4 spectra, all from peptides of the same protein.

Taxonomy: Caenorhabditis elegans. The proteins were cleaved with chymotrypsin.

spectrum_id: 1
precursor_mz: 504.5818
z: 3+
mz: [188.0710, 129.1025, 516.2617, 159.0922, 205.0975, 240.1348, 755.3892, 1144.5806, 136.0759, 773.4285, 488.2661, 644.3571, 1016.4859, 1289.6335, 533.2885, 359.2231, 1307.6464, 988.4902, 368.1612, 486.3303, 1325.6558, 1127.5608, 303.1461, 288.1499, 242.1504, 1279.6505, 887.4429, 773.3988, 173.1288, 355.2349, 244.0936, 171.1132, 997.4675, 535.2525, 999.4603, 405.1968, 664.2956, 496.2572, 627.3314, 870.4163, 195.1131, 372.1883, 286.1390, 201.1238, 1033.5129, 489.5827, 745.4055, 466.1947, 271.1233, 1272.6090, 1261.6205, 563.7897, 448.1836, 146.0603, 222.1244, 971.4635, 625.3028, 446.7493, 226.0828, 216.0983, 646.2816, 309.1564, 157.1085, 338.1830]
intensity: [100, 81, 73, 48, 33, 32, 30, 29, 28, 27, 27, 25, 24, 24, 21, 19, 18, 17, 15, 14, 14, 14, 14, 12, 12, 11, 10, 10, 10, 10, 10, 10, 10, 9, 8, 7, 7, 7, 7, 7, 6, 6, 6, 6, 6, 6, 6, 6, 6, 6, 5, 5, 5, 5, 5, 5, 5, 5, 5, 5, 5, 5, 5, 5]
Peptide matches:
1. RMVEKENEKYW (0.99)
What each peak is:
- 205.0975: y_1+
- 368.1612: y_2+
- 496.2572: y_3+
- 625.3028: y_4+
- 288.1499: b_2+
- 516.2617: b_4+
- 644.3571: b_5+
- 773.3988: b_6+
- 887.4429: b_7+
- 1016.4859: b_8+
- 1144.5806: b_9+
- 1307.6464: b_10+
- 271.1233: b_2-NH3+
- 627.3314: b_5-NH3+
- 755.3892: b_6-H2O+
- 870.4163: b_7-NH3+
- 999.4603: b_8-NH3+
- 1127.5608: b_9-NH3+
- 563.7897: b_9-H2O++
- 1289.6335: b_10-H2O+
- 359.2231: a_3+
- 488.2661: a_4+
- 745.4055: a_6+
- 988.4902: a_8+
- 1279.6505: a_10+
- 216.0983: internal EN-CO
- 226.0828: internal EN-H2O
- 244.0936: internal EN
- 372.1883: internal KEN
- 535.2525: internal NEKY
- 136.0759: imm(Y)
- 159.0922: imm(W)

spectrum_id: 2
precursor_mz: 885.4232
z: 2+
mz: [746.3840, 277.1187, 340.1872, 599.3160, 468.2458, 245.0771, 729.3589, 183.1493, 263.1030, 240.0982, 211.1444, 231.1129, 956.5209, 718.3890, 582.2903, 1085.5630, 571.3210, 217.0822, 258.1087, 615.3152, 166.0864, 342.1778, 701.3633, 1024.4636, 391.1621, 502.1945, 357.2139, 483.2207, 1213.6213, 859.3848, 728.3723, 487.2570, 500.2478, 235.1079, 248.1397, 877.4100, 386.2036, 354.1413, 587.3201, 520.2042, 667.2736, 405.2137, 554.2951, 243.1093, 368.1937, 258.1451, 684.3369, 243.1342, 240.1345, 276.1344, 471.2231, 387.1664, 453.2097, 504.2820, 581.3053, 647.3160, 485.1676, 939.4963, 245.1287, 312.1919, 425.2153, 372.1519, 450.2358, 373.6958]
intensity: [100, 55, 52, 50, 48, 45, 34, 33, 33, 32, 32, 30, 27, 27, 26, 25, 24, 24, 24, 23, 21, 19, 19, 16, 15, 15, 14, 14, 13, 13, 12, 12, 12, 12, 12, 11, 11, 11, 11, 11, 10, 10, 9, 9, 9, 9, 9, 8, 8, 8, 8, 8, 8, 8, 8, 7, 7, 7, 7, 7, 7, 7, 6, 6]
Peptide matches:
1. KEQNVFPLEQFDEF (0.99)
What each peak is:
- 166.0864: y_1+
- 1024.4636: y_8+
- 258.1451: b_2+
- 386.2036: b_3+
- 500.2478: b_4+
- 599.3160: b_5+
- 746.3840: b_6+
- 956.5209: b_8+
- 1085.5630: b_9+
- 1213.6213: b_10+
- 277.1187: y_2-H2O+
- 667.2736: y_5-H2O+
- 240.1345: b_2-H2O+
- 368.1937: b_3-H2O+
- 483.2207: b_4-NH3+
- 581.3053: b_5-H2O+
- 582.2903: b_5-NH3+
- 728.3723: b_6-H2O+
- 729.3589: b_6-NH3+
- 939.4963: b_8-NH3+
- 571.3210: a_5+
- 718.3890: a_6+
- 340.1872: internal PLE
- 342.1778: internal QNV
- 354.1413: internal EQN-H2O
- 372.1519: internal EQN
- 391.1621: internal QFD
- 468.2458: internal PLEQ
- 471.2231: internal EQNV
- 487.2570: internal FPLE
- 520.2042: internal EQFD
- 615.3152: internal PLEQF

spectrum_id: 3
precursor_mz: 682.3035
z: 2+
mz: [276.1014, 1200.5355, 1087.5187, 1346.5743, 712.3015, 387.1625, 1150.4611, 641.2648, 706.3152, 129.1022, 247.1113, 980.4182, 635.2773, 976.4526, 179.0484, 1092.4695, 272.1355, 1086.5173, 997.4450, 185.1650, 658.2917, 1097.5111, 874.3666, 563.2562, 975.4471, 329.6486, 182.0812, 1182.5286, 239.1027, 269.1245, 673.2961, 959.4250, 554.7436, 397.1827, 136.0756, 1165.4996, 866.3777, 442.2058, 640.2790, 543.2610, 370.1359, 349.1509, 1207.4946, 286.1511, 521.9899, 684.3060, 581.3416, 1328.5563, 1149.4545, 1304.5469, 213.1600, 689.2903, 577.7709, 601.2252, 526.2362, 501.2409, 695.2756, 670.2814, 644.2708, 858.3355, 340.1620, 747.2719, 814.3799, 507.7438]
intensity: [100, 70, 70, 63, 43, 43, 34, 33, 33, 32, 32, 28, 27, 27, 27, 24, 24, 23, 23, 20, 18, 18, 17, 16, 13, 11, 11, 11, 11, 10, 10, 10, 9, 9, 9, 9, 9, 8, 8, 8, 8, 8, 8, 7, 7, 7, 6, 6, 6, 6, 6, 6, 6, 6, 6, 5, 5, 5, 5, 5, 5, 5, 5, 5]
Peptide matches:
1. RDDRDAPGNQGY (0.99)
What each peak is:
- 182.0812: y_1+
- 239.1027: y_2+
- 635.2773: y_6+
- 706.3152: y_7+
- 1092.4695: y_10+
- 1207.4946: y_11+
- 272.1355: b_2+
- 387.1625: b_3+
- 543.2610: b_4+
- 658.2917: b_5+
- 442.2058: b_8++
- 997.4450: b_9+
- 563.2562: b_10++
- 1182.5286: b_11+
- 349.1509: y_3-H2O+
- 689.2903: y_7-NH3+
- 959.4250: y_9-H2O+
- 370.1359: b_3-NH3+
- 526.2362: b_4-NH3+
- 640.2790: b_5-H2O+
- 641.2648: b_5-NH3+
- 712.3015: b_6-NH3+
- 866.3777: b_8-NH3+
- 980.4182: b_9-NH3+
- 554.7436: b_10-NH3++
- 1165.4996: b_11-NH3+
- 673.2961: precursor-H2O++
- 269.1245: internal PGN
- 340.1620: internal APGN
- 397.1827: internal PGNQ
- 136.0756: imm(Y)

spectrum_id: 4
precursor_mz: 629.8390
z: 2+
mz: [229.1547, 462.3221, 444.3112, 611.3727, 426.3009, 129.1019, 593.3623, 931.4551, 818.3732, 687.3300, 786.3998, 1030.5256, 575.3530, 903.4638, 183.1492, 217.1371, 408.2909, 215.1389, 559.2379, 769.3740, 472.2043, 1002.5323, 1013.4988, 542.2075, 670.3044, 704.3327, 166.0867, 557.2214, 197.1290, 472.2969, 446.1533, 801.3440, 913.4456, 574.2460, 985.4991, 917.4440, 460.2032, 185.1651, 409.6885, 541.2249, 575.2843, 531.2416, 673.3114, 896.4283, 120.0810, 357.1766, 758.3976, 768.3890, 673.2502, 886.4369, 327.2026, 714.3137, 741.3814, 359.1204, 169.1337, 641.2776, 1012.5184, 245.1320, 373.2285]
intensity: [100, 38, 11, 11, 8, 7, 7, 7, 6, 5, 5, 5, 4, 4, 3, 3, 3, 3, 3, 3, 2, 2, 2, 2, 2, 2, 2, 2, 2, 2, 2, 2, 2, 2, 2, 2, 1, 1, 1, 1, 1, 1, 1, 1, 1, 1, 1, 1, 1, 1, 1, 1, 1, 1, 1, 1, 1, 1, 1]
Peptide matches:
1. MLKSDENLVPL (0.99)
What each peak is:
- 229.1547: y_2+
- 245.1320: b_2+
- 373.2285: b_3+
- 575.2843: b_5+
- 704.3327: b_6+
- 818.3732: b_7+
- 409.6885: b_7++
- 931.4551: b_8+
- 1030.5256: b_9+
- 801.3440: b_7-NH3+
- 913.4456: b_8-H2O+
- 1012.5184: b_9-H2O+
- 1013.4988: b_9-NH3+
- 217.1371: a_2+
- 903.4638: a_8+
- 1002.5323: a_9+
- 169.1337: internal VP-CO
- 197.1290: internal VP
- 327.2026: internal NLV
- 357.1766: internal ENL
- 359.1204: internal DEN
- 446.1533: internal SDEN
- 460.2032: internal KSDE
- 472.2043: internal DENL

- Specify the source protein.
  tRNA (cytosine(34)-C(5))-methyltransferase (nsun-2, Q9BL15).

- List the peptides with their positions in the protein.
  RDDRDAPGNQGY (24-35), RMVEKENEKYW (36-46), KEQNVFPLEQFDEF (50-63), MLKSDENLVPL (557-567).

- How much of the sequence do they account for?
  48 out of 684 residues (7%).